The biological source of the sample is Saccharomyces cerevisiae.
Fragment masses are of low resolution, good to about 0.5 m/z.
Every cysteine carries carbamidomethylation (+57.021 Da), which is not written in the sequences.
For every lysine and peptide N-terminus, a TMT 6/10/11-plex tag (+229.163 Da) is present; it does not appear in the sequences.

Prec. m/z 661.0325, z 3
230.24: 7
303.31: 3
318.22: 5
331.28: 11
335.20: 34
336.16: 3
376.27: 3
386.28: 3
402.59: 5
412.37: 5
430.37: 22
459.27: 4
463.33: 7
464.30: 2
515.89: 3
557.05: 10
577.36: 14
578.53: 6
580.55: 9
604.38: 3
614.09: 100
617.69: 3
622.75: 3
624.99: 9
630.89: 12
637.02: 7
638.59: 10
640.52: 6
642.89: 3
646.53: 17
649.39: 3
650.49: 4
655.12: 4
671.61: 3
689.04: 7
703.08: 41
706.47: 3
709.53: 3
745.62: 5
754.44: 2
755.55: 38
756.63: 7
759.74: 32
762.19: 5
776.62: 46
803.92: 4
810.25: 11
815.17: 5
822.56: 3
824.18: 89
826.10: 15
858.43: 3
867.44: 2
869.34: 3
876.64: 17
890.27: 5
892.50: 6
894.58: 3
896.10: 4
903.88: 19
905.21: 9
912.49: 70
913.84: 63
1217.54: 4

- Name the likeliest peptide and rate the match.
  TVPIDKYELECR - confident

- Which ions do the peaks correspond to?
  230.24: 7 none
303.31: 3 a1
318.22: 5 y2-NH3
331.28: 11 b1
335.20: 34 y2
336.16: 3 none
376.27: 3 none
386.28: 3 none
402.59: 5 none
412.37: 5 b2-H2O
430.37: 22 b2
459.27: 4 none
463.33: 7 none
464.30: 2 none
515.89: 3 none
557.05: 10 b6^2+
577.36: 14 y4
578.53: 6 y4 13C
580.55: 9 none
604.38: 3 none
614.09: 100 y7^2+
617.69: 3 none
622.75: 3 none
624.99: 9 none
630.89: 12 none
637.02: 7 none
638.59: 10 b7^2+
640.52: 6 b4
642.89: 3 none
646.53: 17 none
649.39: 3 none
650.49: 4 none
655.12: 4 none
671.61: 3 y8^2+
689.04: 7 none
703.08: 41 b8^2+
706.47: 3 y5
709.53: 3 none
745.62: 5 none
754.44: 2 none
755.55: 38 b5
756.63: 7 b5 13C
759.74: 32 b9^2+
762.19: 5 none
776.62: 46 y10^2+
803.92: 4 none
810.25: 11 none
815.17: 5 none
822.56: 3 none
824.18: 89 b10^2+
826.10: 15 y11^2+
858.43: 3 none
867.44: 2 none
869.34: 3 none
876.64: 17 none
890.27: 5 none
892.50: 6 none
894.58: 3 none
896.10: 4 none
903.88: 19 b11^2+
905.21: 9 none
912.49: 70 none
913.84: 63 none
1217.54: 4 none

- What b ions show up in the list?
  b1, b2, b4, b5, b6, b7, b8, b9, b10 and b11.

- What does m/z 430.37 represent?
  At m/z 430.37: b2, corresponding to the first 2 residues (TV), charge 1+.

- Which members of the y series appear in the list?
  y2, y4, y5, y7, y8, y10 and y11.